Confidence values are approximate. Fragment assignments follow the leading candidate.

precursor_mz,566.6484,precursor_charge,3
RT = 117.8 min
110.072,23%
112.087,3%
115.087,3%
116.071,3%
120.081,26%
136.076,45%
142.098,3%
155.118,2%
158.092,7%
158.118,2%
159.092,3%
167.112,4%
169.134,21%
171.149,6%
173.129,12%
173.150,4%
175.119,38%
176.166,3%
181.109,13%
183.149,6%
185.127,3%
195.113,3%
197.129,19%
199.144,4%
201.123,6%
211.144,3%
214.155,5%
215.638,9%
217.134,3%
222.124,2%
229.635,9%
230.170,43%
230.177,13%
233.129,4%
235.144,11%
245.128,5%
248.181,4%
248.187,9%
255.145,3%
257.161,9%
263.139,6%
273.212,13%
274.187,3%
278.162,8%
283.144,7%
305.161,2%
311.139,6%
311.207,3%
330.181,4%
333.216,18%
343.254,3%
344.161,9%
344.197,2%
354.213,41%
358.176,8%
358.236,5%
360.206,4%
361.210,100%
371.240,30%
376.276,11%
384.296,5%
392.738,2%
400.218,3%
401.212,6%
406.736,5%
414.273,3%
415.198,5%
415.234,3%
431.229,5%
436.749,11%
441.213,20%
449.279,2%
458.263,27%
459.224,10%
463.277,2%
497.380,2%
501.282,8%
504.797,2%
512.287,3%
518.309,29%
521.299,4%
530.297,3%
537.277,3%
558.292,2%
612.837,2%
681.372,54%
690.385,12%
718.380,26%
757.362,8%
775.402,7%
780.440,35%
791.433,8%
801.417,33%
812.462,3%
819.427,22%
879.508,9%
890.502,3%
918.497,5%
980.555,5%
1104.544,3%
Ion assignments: 175.119 is y1 +R, 274.187 is y2 +V, 371.240 is y3 +P, 518.309 is y4 +F, 681.372 is y5 +Y, 780.440 is y6 +V, 879.508 is y7 +V, 980.555 is y8 +T, 361.210 is b1 +(+229.16)-M, 458.263 is b2 +P, 718.380 is b4 +PY, 819.427 is b5 +T, 918.497 is b6 +V, 158.092 is y1-NH3, 257.161 is y2-NH3, 354.213 is y3-NH3, 501.282 is y4-NH3, 801.417 is b5-H2O, 333.216 is a1, 690.385 is a4, 791.433 is a5, 890.502 is a6, 169.134 is internal-PV-CO, 171.149 is internal-VV-CO, 173.129 is internal-TV-CO, 195.113 is internal-PP, 197.129 is internal-PV, 199.144 is internal-VV, 201.123 is internal-TV, 217.134 is internal-FP-CO, 235.144 is internal-VY-CO, 245.128 is internal-FP, 263.139 is internal-VY, 283.144 is internal-YF-CO, 311.139 is internal-YF, 344.197 is internal-FPV, 358.176 is internal-PPY, 459.224 is internal-PPYT, 558.292 is internal-PPYTV, 112.087 is imm R-NH3, 120.081 is imm F, 136.076 is imm Y, 230.170 is intact tag
Sequence: (+229.16)-MPPYTVVYFPVR
Confidence in the match: near certain, 99%
Modified residues: a TMT 6/10/11-plex tag on the N-terminus; Formula: C80[13C]4H125N16[15N]O18S; Precursor mass error: +1.2 ppm; Share of listed intensity explained: 71%; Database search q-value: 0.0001; Protein's organism: Homo sapiens; Precursor neutral mass: 1696.923 Da; Residues whose order the peaks leave open: P3-Y4

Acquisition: Derived from Homo sapiens. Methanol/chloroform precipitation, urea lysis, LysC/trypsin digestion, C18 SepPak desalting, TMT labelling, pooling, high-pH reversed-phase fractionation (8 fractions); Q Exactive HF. Conditions of this sample: run type: fraction series; material: cells; fraction: 8. enzyme=trypsin. The measurements used Q Exactive HF as the mass spectrometer and HCD for fragmentation.